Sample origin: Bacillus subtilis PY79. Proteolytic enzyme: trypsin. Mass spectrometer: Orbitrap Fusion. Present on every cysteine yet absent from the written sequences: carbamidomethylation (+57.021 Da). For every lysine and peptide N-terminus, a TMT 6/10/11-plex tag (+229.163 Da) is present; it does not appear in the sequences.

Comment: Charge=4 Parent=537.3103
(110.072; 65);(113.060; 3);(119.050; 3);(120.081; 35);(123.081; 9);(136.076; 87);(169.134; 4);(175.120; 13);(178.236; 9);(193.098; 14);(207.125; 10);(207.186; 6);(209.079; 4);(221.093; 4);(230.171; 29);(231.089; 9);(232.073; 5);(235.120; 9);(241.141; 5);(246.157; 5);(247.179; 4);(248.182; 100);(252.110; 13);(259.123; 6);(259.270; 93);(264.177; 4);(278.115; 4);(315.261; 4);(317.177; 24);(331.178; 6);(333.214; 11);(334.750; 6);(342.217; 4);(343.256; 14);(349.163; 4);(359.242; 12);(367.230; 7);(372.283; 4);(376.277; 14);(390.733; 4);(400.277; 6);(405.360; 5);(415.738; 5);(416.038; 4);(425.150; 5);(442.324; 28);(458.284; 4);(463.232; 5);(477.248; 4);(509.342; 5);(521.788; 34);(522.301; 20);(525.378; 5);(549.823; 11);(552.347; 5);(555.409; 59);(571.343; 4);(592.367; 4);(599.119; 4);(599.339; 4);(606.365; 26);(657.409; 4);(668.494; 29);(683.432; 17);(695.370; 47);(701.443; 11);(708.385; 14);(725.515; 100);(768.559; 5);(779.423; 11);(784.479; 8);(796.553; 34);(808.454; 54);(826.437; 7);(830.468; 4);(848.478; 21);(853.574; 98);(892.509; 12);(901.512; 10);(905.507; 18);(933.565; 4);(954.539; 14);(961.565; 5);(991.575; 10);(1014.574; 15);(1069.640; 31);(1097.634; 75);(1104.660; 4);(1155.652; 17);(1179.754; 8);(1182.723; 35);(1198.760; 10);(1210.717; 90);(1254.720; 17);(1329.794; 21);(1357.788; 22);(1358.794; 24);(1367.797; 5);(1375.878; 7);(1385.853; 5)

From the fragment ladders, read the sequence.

The precursor, m/z 537.3103 with charge state 4+, has neutral mass 2145.212 Da.

y ladder, read from the C-terminal end, beginning with water plus a proton (19.018):
y1 175.120: +156.102 = R
y2 246.157: +71.037 = A
y3 359.242: +113.085 = L/I
y4 522.301: +163.059 = Y
y5 708.385: +186.084 = W
y6 779.423: +71.038 = A
y7 892.509: +113.086 = L/I
y8 991.575: +99.066 = V
y9 1104.660: +113.085 = L/I
Final y -> MH+: 1041.56 = an unread stretch

b-ion series, N-terminus onward, starting at 1.007 (a proton):
b1 367.230: +366.223 = H with the terminal +229.16
b ion 695.370: +328.140 = an unread stretch
b ion 808.454: +113.084 = L/I
b ion 905.507: +97.053 = P
b ion 1155.652: +250.145 = a gap consistent with H + L/I
b ion 1254.720: +99.068 = V
b ion 1367.797: +113.077 = L/I

b 905.507 plus y 1104.660 differs from the neutral mass plus two protons by 137.06 = H

So far the sequence reads H<gap 328.140>LPHLVLAWYLAR, with masses in place of the unread parts. L = Leu or Ile.

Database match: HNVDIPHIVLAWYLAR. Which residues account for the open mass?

Gap 328.140 -> NVD (328.138)
Its calculated mass is 2145.205 Da, and the precursor gives 2145.212.

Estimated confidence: confident
Assignments:
136.076,imm(Y)
110.072,imm(H)
808.454,b5+
695.370,b4+
521.788,b7++
230.171,tag ion
522.301,y4+
905.507,b6+
1155.652,b8+
1254.720,b9+
708.385,y5+
175.120,y1+
892.509,y7+
359.242,y3+
779.423,y6+
991.575,y8+
367.230,b1+
1367.797,b10+
463.232,int DIPH
241.141,b2++
246.157,y2+
552.347,a3+
1104.660,y9+
342.217,y3-NH3+